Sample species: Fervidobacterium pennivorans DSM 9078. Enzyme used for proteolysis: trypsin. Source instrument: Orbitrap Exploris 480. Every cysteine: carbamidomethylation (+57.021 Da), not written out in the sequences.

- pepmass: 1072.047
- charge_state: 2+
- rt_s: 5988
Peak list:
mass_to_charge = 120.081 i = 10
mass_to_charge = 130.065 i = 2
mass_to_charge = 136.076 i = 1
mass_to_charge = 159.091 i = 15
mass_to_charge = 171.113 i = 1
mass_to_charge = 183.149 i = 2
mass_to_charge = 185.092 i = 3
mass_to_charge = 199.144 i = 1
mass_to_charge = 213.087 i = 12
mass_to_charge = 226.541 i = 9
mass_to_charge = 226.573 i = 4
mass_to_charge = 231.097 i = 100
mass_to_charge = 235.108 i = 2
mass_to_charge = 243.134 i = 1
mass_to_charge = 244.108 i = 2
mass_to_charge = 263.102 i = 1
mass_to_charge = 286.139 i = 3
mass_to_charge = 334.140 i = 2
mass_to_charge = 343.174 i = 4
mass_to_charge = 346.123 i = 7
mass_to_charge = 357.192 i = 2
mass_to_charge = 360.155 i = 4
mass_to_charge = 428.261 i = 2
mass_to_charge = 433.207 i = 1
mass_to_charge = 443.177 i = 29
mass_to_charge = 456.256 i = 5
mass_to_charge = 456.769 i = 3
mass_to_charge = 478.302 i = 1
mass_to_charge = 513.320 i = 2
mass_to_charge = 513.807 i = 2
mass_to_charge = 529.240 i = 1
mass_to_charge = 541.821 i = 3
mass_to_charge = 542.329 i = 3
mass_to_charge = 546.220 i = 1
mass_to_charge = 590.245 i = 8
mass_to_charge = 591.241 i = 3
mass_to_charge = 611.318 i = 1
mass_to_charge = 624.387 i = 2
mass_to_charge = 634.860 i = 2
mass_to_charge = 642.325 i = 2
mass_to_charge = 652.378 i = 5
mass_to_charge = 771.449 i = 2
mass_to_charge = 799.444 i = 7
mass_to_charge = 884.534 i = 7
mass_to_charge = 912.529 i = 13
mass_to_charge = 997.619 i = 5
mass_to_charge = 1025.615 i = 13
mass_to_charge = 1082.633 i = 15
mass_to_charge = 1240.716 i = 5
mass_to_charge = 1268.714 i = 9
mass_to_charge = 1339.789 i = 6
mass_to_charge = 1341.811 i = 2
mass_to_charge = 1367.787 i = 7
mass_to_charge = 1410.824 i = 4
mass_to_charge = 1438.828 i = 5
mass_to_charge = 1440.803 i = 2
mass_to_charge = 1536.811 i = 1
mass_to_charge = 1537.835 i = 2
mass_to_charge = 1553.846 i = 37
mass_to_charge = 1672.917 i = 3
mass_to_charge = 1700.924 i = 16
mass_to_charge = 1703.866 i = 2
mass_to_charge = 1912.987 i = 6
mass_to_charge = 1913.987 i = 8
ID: RGELPVFILGWVADFPDPD
Conf.: confident, 99%
Mods: none; Calculated mass: 2142.0786 Da; Explained intensity: 89%; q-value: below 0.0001; Protein match: ABC-type dipeptide transport system, periplasmic component (Ferpe_0761, H9UBI5); Protein positions: 490-508; Protein's organism: Fervidobacterium pennivorans; Neutral mass: 2142.079 Da; Peptide ends: one end was not made by the enzyme; Stretches of unproven order: R1-E3, P5-V6, P18-D19
Marked peaks: immonium F (120.081), immonium W (159.091), int LG (171.113), y2-H2O (213.087), y2 (231.097), int DF-CO (235.108), int EL (243.134), int GW (244.108), int DF (263.102), int VAD (286.139), int ADF (334.140), b3 (343.174), y3 (346.123), int LGW (357.192), int DFP (360.155), a4 (428.261), int VADF (433.207), y4 (443.177), b4 (456.256), b10^2 (541.821), y5 (590.245), b11^2 (634.860), b6 (652.378), a7 (771.449), b7 (799.444), a8 (884.534), b8 (912.529), a9 (997.619), b9 (1025.615), b10 (1082.633), a11 (1240.716), b11 (1268.714), a12 (1339.789), b12 (1367.787), a13 (1410.824), b13 (1438.828), b14-NH3 (1536.811), b14 (1553.846), a15 (1672.917), b15 (1700.924), b17 (1912.987), b17 M+1 (1913.987)